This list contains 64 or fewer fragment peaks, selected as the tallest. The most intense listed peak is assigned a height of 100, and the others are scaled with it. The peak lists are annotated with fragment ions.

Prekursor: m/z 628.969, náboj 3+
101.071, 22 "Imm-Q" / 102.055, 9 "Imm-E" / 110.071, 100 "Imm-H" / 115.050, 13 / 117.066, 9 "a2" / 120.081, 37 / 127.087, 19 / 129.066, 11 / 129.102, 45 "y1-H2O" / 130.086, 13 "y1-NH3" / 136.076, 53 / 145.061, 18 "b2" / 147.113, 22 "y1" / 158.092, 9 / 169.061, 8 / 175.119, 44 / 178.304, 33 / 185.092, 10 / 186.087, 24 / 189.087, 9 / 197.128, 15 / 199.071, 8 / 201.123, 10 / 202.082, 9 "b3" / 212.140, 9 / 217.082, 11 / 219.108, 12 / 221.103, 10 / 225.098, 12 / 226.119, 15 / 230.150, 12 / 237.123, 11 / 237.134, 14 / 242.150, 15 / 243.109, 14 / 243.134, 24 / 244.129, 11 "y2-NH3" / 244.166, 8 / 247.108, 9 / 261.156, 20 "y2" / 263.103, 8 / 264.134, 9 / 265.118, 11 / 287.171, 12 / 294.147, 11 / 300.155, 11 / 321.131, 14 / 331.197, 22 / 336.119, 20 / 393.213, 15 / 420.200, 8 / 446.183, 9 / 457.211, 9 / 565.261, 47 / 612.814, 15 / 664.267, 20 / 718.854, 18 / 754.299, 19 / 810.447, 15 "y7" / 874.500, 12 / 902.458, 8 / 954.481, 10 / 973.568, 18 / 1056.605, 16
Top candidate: SGGQSEEEATVHLDAINK, probability 85%; or anything else, probability 15%
PTMs: none
Intensity explained: 26%
Backbone bonds with an ion: 5 of 17
Protein match: Fructose-bisphosphate aldolase (O3P69_001657, A0AAW0UYP4)
Location: 272-289
Observed mass: 1883.885 Da

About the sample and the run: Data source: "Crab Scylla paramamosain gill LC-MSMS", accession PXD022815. Sampled organism(s): Scylla paramamosain. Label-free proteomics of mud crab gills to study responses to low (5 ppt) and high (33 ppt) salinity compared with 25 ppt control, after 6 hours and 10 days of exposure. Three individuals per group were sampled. Protein cleavage by trypsin. Data were collected with HCD fragmentation on Orbitrap Fusion Lumos.